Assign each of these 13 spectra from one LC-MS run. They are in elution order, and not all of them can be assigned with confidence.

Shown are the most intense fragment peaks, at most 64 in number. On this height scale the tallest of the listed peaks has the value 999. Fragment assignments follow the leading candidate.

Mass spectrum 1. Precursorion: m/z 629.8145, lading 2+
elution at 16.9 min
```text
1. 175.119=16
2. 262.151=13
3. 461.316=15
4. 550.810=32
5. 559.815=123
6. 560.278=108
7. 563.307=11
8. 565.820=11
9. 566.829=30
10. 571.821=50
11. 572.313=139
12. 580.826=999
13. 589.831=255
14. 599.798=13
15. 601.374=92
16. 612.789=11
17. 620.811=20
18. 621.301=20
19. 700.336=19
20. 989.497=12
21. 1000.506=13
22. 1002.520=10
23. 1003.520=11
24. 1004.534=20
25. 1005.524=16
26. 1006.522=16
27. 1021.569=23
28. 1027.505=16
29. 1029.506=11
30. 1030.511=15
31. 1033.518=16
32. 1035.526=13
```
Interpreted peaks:
mz,ion
175.119,y1
262.151,y2
461.316,b1
560.278,y5
580.826,prec-H3PO4^2
601.374,b3-H3PO4
620.811,prec-H2O^2
621.301,prec-NH3^2
700.336,y7-H3PO4
Best match: (tmtpro)-RAS(ph)PSNSR (prob. 99%)
Share of listed intensity explained: 60%
Bond coverage: 4 of 7
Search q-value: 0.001
Residues whose order the peaks leave open: A2-S3, P4-N6

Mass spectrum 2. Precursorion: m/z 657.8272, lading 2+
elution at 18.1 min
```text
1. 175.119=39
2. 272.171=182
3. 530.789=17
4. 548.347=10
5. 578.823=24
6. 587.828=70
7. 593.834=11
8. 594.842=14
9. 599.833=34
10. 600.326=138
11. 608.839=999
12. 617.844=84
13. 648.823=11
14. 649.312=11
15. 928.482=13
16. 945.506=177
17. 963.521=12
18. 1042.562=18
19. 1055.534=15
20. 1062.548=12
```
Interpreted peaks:
mz,ion
175.119,y1
272.171,y2
548.347,b2
608.839,prec-H3PO4^2
648.823,prec-H2O^2
649.312,prec-NH3^2
945.506,b7-H3PO4
1042.562,b8-H3PO4
Best match: (tmtpro)-SRSPSGS(ph)PR (prob. 65%) or (tmtpro)-SRS(ph)PSGSPR (prob. 20%) or something unlisted (prob. 15%)
These differ only in where the modification sits.

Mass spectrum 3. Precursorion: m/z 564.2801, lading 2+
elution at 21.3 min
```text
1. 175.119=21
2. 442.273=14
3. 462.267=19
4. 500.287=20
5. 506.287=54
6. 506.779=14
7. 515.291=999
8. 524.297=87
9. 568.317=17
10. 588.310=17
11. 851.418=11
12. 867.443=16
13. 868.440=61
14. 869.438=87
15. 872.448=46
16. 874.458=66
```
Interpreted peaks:
mz,ion
175.119,y1
442.273,b1
462.267,y4
515.291,prec-H3PO4^2
568.317,b3-H3PO4
588.310,y6-H3PO4
Best match: (tmtpro)-HGS(ph)LSSR (prob. 95%)
Share of listed intensity explained: 70%
Bond coverage: 3 of 6
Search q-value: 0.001
Residues whose order the peaks leave open: G2-S3, L4-S6

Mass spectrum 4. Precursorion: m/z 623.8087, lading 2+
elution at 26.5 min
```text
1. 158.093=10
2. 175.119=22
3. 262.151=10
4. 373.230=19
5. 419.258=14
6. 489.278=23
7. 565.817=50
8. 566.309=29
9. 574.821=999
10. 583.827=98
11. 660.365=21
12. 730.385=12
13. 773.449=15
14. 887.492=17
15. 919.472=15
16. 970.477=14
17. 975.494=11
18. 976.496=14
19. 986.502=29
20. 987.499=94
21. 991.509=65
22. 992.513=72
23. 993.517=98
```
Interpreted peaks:
mz,ion
158.093,y1-NH3
175.119,y1
262.151,y2
419.258,b1
489.278,y4
574.821,prec-H3PO4^2
660.365,b4-H3PO4
730.385,y7-H3PO4
773.449,b5-H3PO4
887.492,b6-H3PO4
Best match: (tmtpro)-NTAS(ph)LNSR (prob. 65%) or (tmtpro)-NT(ph)ASLNSR (prob. 35%)
These differ only in where the modification sits.

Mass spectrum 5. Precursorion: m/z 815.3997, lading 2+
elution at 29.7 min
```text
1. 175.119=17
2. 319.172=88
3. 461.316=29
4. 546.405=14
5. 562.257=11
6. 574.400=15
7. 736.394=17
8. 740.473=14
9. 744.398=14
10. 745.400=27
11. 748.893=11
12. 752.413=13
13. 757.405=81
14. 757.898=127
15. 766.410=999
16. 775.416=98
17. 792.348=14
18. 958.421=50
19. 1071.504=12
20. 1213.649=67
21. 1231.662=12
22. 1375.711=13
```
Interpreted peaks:
mz,ion
175.119,y1
319.172,y3
461.316,b1
546.405,a2
562.257,y5
574.400,b2
740.473,b4-H3PO4
766.410,prec-H3PO4^2
792.348,y7
958.421,y9-H3PO4
1071.504,y10-H3PO4
1213.649,b8-H3PO4
Best match: (tmtpro)-RLPS(ph)TEQDSGR (prob. 98%)
Share of listed intensity explained: 76%
Bond coverage: 6 of 10
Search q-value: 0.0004
Residues whose order the peaks leave open: P3-S4, T5-E6, Q7-D8, S9-G10

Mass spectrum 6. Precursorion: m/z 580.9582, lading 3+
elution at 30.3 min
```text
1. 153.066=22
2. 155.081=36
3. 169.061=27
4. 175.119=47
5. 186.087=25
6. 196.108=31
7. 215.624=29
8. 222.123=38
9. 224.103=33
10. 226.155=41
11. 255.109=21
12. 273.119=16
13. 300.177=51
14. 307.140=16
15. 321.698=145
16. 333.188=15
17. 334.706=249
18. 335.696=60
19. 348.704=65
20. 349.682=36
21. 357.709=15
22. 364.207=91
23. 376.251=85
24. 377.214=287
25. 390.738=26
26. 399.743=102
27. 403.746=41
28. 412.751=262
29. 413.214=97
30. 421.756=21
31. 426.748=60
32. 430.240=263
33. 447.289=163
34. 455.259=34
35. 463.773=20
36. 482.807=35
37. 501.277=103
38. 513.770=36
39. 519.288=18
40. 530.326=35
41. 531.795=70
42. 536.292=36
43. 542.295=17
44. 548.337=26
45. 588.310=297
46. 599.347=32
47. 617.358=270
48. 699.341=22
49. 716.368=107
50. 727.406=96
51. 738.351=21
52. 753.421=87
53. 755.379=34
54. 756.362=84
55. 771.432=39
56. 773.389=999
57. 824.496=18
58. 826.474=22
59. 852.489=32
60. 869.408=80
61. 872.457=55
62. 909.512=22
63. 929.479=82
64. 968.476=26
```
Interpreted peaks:
mz,ion
155.081,int(PG)
175.119,y1
186.087,int(GQ)
215.624,y4^2
255.109,int(GQS-H2O)
273.119,int(GQS)
333.188,y3
349.682,y7-H2O^2
376.251,b1
413.214,y4-NH3
430.240,y4
447.289,b2
501.277,y5
513.770,y11^2
530.326,b3-H2O
548.337,b3
588.310,y6
617.358,b4-H3PO4
699.341,y7-NH3
716.368,y7
755.379,y8-H2O
756.362,y8-NH3
771.432,b6-H3PO4
773.389,y8
869.408,b6
872.457,y9
929.479,y10
968.476,b7
Best match: (tmtpro)-AATS(ph)PGVGQSAPGTR (prob. 98%)
Share of listed intensity explained: 58%
Bond coverage: 13 of 14
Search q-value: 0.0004
Residues whose order the peaks leave open: G13-T14

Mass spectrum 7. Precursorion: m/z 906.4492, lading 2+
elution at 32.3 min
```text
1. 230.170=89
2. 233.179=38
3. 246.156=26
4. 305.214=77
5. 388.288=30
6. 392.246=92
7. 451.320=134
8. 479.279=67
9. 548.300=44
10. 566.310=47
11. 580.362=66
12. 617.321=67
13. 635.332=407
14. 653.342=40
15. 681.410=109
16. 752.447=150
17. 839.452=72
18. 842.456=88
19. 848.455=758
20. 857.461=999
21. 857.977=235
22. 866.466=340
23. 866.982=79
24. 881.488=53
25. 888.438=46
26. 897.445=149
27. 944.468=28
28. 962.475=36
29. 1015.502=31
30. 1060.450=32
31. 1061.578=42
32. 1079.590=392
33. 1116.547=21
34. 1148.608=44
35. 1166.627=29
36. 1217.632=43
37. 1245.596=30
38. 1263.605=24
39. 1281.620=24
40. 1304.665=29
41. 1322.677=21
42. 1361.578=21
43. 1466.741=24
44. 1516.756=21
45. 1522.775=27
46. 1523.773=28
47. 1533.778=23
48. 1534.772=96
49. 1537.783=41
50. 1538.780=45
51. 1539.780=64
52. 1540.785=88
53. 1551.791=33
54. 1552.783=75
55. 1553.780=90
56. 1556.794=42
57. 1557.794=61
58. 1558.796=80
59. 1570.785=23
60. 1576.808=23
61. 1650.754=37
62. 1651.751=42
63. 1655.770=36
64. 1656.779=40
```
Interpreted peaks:
mz,ion
305.214,intact tag
392.246,b1
451.320,y1
479.279,b2
548.300,b3-H2O
566.310,b3
580.362,y2
635.332,b4-H3PO4
681.410,y3
752.447,y4
857.461,prec-H3PO4^2
881.488,y5
897.445,prec-H2O^2
962.475,b7-H3PO4
1060.450,b7
1061.578,y7-H2O
1079.590,y7
1148.608,y8-H3PO4
1263.605,b10-H3PO4
1322.677,y10-H3PO4
1361.578,b10
Best match: (tmtpro)-SSSS(ph)PTEATEK(tmtpro) (prob. 95%)
Share of listed intensity explained: 49%
Bond coverage: 9 of 10
Residues whose order the peaks leave open: P5-T6

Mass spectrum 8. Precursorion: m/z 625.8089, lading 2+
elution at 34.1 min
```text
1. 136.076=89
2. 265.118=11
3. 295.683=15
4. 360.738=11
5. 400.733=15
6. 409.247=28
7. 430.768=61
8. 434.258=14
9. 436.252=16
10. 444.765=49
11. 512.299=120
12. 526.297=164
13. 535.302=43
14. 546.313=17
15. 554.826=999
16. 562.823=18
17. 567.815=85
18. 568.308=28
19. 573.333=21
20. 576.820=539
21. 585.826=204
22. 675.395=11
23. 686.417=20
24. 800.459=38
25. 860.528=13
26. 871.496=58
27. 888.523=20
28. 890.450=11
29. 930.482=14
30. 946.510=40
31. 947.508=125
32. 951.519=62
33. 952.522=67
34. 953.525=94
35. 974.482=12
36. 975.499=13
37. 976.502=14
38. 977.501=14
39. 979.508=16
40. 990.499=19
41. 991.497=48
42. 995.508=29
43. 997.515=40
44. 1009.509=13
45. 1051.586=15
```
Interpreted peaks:
mz,ion
136.076,imm Y
265.118,y2-H3PO4
400.733,b4-NH3^2
409.247,b4^2
434.258,b1
436.252,b5-NH3^2
444.765,b5^2
526.297,b6^2
573.333,b2-NH3
576.820,prec-H3PO4^2
686.417,b3-NH3
800.459,b4-NH3
860.528,a5
871.496,b5-NH3
888.523,b5
1051.586,b6
Best match: (tmtpro)-ERLNAYT(ph) (prob. 95%)
Share of listed intensity explained: 33%
Bond coverage: 4 of 6
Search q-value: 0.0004
Residues whose order the peaks leave open: R2-N4

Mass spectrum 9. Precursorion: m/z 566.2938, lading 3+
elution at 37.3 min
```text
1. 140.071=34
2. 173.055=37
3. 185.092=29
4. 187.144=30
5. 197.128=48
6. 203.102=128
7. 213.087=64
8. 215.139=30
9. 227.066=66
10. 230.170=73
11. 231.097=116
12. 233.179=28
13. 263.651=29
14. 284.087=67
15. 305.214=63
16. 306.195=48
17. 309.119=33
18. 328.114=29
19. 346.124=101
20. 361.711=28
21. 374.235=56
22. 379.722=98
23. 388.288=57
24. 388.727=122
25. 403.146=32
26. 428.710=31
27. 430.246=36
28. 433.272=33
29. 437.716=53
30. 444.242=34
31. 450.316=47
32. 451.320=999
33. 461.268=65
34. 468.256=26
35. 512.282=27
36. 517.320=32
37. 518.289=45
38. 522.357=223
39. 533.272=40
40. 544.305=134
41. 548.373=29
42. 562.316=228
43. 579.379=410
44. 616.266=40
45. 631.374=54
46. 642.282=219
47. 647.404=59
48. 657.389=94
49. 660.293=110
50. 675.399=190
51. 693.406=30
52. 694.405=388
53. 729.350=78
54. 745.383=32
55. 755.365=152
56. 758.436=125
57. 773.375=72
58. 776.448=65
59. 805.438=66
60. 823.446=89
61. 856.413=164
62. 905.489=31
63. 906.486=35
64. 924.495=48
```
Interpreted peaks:
mz,ion
173.055,int(DG)
187.144,int(TL-CO)
197.128,int(TL-H2O)
203.102,int(TE-CO)
213.087,int(TE-H2O)
215.139,int(TL)
231.097,int(TE)
305.214,intact tag
328.114,int(TED-H2O)
346.124,int(TED)
403.146,int(TEDG)
451.320,y1
461.268,b2-H3PO4
522.357,y2
562.316,b3-H3PO4
579.379,y3
642.282,b3-H2O
660.293,b3
675.399,b4-H3PO4
694.405,y4
745.383,a4
755.365,b4-H2O
773.375,b4
776.448,b5-H3PO4
805.438,y5-H2O
823.446,y5
856.413,b5-H2O
905.489,b6-H3PO4
906.486,y6-H2O
924.495,y6
Best match: (tmtpro)-S(ph)STLTEDGAK(tmtpro) (prob. 90%) or (tmtpro)-SS(ph)TLTEDGAK(tmtpro) (prob. 5%)
These differ only in where the modification sits.
Share of listed intensity explained: 70%
Bond coverage: 7 of 9
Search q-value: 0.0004
Residues whose order the peaks leave open: S1-T3

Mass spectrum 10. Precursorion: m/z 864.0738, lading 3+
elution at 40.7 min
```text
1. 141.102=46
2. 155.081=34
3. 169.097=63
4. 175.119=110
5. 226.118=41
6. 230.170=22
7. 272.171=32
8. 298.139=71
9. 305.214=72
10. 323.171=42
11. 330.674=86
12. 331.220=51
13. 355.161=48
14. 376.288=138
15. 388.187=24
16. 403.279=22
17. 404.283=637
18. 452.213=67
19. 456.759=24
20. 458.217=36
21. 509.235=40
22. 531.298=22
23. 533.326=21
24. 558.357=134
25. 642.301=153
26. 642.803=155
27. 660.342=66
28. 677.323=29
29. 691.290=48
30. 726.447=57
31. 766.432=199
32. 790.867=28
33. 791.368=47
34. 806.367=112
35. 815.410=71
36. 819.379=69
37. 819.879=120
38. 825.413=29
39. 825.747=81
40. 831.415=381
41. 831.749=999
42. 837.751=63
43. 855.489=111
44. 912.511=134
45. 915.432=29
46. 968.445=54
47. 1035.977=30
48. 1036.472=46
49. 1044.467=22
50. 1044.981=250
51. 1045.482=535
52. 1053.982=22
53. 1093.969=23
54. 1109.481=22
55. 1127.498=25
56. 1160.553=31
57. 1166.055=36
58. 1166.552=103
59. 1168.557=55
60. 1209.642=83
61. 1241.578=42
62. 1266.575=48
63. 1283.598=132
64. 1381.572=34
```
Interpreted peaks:
mz,ion
141.102,int(PA-CO)
155.081,int(PG)
169.097,int(PA)
175.119,y1
226.118,int(GPA)
298.139,int(PAE)
305.214,intact tag
323.171,int(PGPA)
330.674,y5^2
331.220,y2
355.161,int(GPAE)
376.288,a1
388.187,y6^2
404.283,b1
452.213,int(PGPAE)
458.217,y8-H3PO4^2
509.235,int(PGPAEG)
531.298,y4
558.357,b3
642.301,y12-H3PO4^2
642.803,y12-H3PO4^2 13C
660.342,y5
691.290,y12^2
726.447,b5
790.867,y15-H3PO4^2
791.368,y15-H3PO4^2 13C
819.379,y16-H3PO4^2
819.879,y16-H3PO4^2 13C
831.415,prec-H3PO4^3
831.749,prec-H3PO4^3 13C
855.489,b6
912.511,b7
915.432,y8-H3PO4
1044.467,y9-H3PO4
1044.981,y21-H3PO4^2
1045.482,y21-H3PO4^2 13C
1093.969,y21^2
1209.642,b10
1283.598,y12-H3PO4
1381.572,y12
Best match: (tmtpro)-VPGPAEGPAEPAAEAS(ph)DEAERR (prob. 99%)
Share of listed intensity explained: 81%
Bond coverage: 11 of 21
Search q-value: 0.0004
Residues whose order the peaks leave open: P2-G3, P4-A5, P8-E10, P11-S16, A19-E20

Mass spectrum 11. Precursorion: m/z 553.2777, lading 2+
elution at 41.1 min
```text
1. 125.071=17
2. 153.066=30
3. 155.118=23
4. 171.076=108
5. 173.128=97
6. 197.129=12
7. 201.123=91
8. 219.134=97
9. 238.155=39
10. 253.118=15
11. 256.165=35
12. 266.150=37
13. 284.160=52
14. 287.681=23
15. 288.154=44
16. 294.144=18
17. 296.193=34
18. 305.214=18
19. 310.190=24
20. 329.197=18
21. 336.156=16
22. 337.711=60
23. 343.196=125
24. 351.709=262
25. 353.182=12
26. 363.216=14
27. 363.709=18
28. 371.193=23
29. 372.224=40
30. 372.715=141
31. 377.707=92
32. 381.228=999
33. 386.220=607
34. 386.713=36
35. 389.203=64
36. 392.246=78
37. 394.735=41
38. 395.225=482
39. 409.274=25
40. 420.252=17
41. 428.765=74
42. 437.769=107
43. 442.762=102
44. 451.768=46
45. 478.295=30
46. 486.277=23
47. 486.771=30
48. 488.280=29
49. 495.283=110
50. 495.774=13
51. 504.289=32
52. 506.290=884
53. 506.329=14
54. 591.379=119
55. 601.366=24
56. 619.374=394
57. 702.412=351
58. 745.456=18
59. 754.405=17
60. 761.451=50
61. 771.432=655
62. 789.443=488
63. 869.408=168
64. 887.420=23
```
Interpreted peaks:
mz,ion
201.123,y2-H2O
219.134,y2
288.154,y3-H2O
305.214,intact tag
389.203,y4-H3PO4
392.246,b1
478.295,a2
488.280,b2-H2O
504.289,prec-H3PO4^2
506.290,b2
591.379,a3
601.366,b3-H2O
619.374,b3
702.412,b4-H3PO4
789.443,b5-H3PO4
869.408,b5-H2O
887.420,b5
Best match: (tmtpro)-SNIT(ph)SLS (prob. 85%) or (tmtpro)-SNITS(ph)LS (prob. 10%)
These differ only in where the modification sits.
Share of listed intensity explained: 38%
Bond coverage: 4 of 6
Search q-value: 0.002
Residues whose order the peaks leave open: T4-S5, L6-S7

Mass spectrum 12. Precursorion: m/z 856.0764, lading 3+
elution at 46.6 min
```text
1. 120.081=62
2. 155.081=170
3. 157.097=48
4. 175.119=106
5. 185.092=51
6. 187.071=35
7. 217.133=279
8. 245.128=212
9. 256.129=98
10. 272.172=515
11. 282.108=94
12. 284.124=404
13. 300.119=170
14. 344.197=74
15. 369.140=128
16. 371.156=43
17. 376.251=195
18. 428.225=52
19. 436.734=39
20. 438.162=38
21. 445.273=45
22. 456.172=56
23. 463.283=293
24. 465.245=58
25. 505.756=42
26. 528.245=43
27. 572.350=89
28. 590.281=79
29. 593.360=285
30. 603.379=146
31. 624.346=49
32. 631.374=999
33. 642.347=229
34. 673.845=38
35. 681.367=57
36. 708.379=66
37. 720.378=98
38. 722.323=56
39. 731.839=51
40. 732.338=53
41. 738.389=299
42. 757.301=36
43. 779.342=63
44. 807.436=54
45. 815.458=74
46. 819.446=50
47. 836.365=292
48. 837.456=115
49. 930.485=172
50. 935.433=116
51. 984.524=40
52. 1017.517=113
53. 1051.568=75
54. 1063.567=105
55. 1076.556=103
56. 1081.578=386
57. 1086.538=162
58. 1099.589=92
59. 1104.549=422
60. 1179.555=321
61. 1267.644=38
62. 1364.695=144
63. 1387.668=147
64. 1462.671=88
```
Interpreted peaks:
mz,ion
120.081,imm F
155.081,int(PG)
157.097,int(VG)
175.119,y1
185.092,int(SP)
187.071,int(GE)
217.133,int(PF-CO)
245.128,int(PF)
256.129,int(SPA)
272.172,y2
282.108,int(PSD-H2O)
284.124,int(PGE)
300.119,int(PSD)
344.197,int(PFV)
371.156,int(APSD)
376.251,b1
428.225,y4-H3PO4
445.273,b2-H2O
463.283,b2
528.245,int(PGEPF)
590.281,y11^2
603.379,a4
624.346,y6-H3PO4
631.374,b4
681.367,y7-H3PO4
722.323,y6
731.839,y14^2
732.338,y14^2 13C
738.389,y8-H3PO4
779.342,y7
815.458,b6
836.365,y8
837.456,y9-H3PO4
930.485,b7
935.433,y9
984.524,y10-H3PO4
1017.517,b8
1076.556,a9
1081.578,y11-H3PO4
1086.538,b9-H2O
1104.549,b9
1179.555,y11
1267.644,y13-H3PO4
1364.695,y14-H3PO4
1387.668,b12
1462.671,y14
Best match: (tmtpro)-ASPAPSDSSPGEPFVGGPVSS(ph)PR (prob. 90%) or (tmtpro)-ASPAPSDSSPGEPFVGGPVS(ph)SPR (prob. 10%)
These differ only in where the modification sits.
Share of listed intensity explained: 83%
Bond coverage: 14 of 22
Residues whose order the peaks leave open: P3-A4, P5-S6, P10-E12, P13-F14, P18-S21

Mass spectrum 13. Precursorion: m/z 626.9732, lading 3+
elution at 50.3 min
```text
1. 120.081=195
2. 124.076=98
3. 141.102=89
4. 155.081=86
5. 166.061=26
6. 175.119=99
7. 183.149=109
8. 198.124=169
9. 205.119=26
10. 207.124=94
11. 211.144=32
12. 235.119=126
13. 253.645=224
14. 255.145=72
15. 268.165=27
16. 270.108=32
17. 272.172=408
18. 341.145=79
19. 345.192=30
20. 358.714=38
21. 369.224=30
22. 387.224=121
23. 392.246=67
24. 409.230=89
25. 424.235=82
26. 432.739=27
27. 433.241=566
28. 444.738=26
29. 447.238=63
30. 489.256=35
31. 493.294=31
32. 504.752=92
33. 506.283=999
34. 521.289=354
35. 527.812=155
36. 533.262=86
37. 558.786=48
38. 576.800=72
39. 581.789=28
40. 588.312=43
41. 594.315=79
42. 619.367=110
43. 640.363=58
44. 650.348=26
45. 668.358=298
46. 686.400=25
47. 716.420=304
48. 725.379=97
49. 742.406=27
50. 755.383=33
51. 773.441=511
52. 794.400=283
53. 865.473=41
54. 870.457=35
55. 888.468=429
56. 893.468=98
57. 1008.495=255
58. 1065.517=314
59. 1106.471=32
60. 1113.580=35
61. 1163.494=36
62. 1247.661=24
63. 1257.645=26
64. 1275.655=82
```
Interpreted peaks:
mz,ion
120.081,imm F
155.081,int(GP)
175.119,y1
183.149,int(PL-CO)
205.119,y3^2
207.124,int(PH-CO)
211.144,int(PL)
235.119,int(PH)
253.645,y4^2
255.145,y2-NH3
268.165,int(GPL)
270.108,int(DGP)
272.172,y2
358.714,y6^2
387.224,y7^2
392.246,b1
409.230,y3
444.738,y8^2
489.256,y4-NH3
493.294,a2
506.283,y4
521.289,b2
594.315,prec-H3PO4^3
619.367,y5
640.363,a3
650.348,b3-H2O
668.358,b3
716.420,y6
725.379,b4
755.383,b12-H3PO4^2
773.441,y7
794.400,b5-H3PO4
870.457,y8-H2O
888.468,y8
893.468,b6-H3PO4
1008.495,b7-H3PO4
1065.517,b8-H3PO4
1106.471,b7
1113.580,y11-H3PO4
1163.494,b8
1275.655,b10-H3PO4
Best match: (tmtpro)-SEFGS(ph)VDGPLPHPR (prob. 99%)
Share of listed intensity explained: 77%
Bond coverage: 12 of 13
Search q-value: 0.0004
Residues whose order the peaks leave open: S5-V6

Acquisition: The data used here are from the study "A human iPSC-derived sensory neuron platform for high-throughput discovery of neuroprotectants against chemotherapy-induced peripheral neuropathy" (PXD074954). The sample is from Homo sapiens. The study builds a human iPSC-derived sensory neuron model of paclitaxel-induced axon degeneration and screens kinase inhibitors for neuroprotection, identifying STE20 kinases (MAP4K4, MINK1, TNIK) as targets. This dataset holds the 24 high-pH reversed-phase fractions of one TMTpro 18plex phosphoproteome multiplex, in which the compared conditions are mixed within each run. The sample: run type: fraction series; extract: Fe-NTA phosphopeptide enrichment; fraction: 21. Proteins were subjected to digestion with trypsin. Instrument and fragmentation method: Orbitrap Ascend, HCD.